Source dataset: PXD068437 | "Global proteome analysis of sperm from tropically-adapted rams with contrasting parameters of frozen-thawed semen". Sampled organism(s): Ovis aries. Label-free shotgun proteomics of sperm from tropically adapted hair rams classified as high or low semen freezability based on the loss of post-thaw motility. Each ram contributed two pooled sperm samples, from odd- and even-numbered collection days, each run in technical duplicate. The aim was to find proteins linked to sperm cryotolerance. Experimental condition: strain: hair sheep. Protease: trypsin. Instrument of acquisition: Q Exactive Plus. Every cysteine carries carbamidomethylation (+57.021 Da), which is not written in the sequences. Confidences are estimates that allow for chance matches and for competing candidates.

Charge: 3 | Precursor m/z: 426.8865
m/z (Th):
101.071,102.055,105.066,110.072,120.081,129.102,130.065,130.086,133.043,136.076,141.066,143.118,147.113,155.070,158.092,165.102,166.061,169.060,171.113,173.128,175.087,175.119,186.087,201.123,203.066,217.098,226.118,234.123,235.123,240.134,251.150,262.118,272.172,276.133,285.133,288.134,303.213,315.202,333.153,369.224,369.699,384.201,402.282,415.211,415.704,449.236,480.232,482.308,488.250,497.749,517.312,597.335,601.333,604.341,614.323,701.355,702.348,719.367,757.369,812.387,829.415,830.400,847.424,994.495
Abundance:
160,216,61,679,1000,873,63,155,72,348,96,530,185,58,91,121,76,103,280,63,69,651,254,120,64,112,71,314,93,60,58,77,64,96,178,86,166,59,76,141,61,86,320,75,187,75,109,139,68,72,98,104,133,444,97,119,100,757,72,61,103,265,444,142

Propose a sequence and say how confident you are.
VANFQDSDVKR
Certainty: confident, 99%

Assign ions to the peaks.
Q immonium	101.071
F immonium	120.081
a2	143.118
y1-NH3	158.092
b2	171.113
y1	175.119
int. AN	186.087
int. DS	203.066
int. NF-CO	234.123
int. NF	262.118
int. FQ	276.133
y2	303.213
int. ANF	333.153
y3	402.282
y7-H2O(2+)	415.211
y7-NH3(2+)	415.704
y8(2+)	497.749
y4	517.312
y5	604.341
y6-H2O	701.355
y6-NH3	702.348
y6	719.367
y7-H2O	829.415
y7-NH3	830.400
y7	847.424
y8	994.495

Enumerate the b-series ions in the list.
b2.

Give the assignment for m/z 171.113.
m/z 171.113 is b2: the first 2 residues (VA), charge 1+.

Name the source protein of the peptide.
Uncharacterized protein (LOC105613829, A0AC11CB06), residues 115 to 125; number of other genes with the same peptide: 1.